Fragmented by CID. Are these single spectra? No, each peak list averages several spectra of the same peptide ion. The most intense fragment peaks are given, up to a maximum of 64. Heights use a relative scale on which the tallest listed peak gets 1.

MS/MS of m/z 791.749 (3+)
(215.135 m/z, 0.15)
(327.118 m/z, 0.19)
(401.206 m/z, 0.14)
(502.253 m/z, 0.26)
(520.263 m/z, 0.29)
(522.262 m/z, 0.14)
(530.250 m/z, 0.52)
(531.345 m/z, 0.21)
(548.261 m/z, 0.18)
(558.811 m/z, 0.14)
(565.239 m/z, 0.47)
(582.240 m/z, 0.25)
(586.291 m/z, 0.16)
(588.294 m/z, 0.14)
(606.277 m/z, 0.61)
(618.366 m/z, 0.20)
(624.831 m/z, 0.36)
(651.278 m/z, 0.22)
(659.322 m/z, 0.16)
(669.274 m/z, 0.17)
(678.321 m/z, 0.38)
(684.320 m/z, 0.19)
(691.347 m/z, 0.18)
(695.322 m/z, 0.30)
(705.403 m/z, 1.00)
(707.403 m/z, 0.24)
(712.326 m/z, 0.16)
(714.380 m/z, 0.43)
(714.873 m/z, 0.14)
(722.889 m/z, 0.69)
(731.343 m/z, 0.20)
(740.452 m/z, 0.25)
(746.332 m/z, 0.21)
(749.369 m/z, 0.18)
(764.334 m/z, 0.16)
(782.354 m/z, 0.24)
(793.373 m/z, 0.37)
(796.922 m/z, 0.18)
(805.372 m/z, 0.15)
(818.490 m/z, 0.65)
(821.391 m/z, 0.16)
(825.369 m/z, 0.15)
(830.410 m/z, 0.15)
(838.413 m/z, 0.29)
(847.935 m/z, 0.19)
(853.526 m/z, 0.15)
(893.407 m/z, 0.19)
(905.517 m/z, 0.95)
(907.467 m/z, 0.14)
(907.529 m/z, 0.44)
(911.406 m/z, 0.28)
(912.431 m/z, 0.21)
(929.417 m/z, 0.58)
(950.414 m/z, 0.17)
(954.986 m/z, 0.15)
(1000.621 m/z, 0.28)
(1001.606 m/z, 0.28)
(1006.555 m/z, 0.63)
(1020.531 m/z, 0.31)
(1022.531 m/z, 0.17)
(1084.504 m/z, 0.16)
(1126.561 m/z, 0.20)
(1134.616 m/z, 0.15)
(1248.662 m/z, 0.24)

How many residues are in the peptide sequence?
Number of residues: 22.

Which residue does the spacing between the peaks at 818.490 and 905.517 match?
The two peaks differ by 87.027; this matches serine (S), residue mass 87.032.

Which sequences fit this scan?
1) ELGFTFSFPVNQTSISSGTLIK, very strong, 99%

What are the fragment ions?
215.135 a2, 520.263 a5, 530.250 b5-H2O, 531.345 y5, 548.261 b5, 558.811 y11-H2O(2+), 618.366 y6, 624.831 y12(2+), 695.322 b6, 705.403 y7, 714.380 y14-NH3(2+), 714.873 y14-NH3(2+) 13C, 722.889 y14(2+), 764.334 b7-H2O, 782.354 b7, 818.490 y8, 905.517 y9, 911.406 b8-H2O, 929.417 b8, 954.986 y18-H2O(2+), 1006.555 y10, 1134.616 y11, 1248.662 y12

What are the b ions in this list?
b5, b6, b7 and b8.

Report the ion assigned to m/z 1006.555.
Assignment for m/z 1006.555: y10, i.e. the last 10 residues (TSISSGTLIK), charge 1+.

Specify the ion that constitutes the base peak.
The peak at m/z 705.403 belongs to y7, i.e. the last 7 residues (SSGTLIK), charge 1+.

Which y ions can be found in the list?
y5, y6, y7, y8, y9, y10, y11, y12 and y14.